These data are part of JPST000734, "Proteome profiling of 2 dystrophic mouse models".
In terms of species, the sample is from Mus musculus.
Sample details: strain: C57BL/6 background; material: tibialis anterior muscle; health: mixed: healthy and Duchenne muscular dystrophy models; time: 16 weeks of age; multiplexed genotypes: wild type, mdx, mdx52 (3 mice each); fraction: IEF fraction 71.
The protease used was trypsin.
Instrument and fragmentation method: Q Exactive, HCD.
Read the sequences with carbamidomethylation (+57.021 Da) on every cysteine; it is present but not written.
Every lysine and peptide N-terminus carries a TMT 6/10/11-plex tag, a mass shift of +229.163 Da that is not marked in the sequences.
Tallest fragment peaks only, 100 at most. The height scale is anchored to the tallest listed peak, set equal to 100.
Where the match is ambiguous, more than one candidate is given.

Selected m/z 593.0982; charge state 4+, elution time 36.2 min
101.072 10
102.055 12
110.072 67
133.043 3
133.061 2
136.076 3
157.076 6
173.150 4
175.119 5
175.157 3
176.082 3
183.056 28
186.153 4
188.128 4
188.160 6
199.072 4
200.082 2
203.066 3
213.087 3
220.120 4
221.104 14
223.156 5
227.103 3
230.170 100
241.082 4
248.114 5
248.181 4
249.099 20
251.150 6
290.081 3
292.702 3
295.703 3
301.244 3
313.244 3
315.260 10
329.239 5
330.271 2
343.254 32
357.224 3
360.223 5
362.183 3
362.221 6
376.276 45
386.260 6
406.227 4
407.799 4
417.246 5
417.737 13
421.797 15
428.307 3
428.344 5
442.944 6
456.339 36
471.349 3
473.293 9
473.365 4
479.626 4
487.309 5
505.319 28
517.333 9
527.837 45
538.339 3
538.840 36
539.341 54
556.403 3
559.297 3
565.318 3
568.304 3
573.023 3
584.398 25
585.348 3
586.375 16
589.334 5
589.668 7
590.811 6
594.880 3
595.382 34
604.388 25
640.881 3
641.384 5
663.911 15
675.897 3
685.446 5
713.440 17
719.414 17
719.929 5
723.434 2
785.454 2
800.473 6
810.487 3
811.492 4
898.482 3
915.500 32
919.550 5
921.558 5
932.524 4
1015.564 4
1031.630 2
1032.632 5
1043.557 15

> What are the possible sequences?
LIQESDQHLKDVEK
Est. probability: 0.99
Could also be: -

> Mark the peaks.
Imm-Q: 101.072
Imm-E: 102.055
Imm-H: 110.072
internal SD: 203.066
internal HL-CO: 223.156
intact tag: 230.170
internal HL: 251.150
a1: 315.260
b1: 343.254
y1: 376.276
a2: 428.344
y7^3: 442.944
b2: 456.339
internal LK: 471.349
internal KD: 473.293
y2-H2O: 487.309
y2: 505.319
y5^2: 538.840
a3: 556.403
b3: 584.398
y3-H2O: 586.375
b11^3: 589.334
b11^3 iso1: 589.668
b8^2: 590.811
y6^2: 595.382
y3: 604.388
y7^2: 663.911
a4: 685.446
b4: 713.440
y4: 719.414
internal HLKD: 723.434
y9^2: 785.454
b5: 800.473
b6: 915.500
a7: 1015.564
b7: 1043.557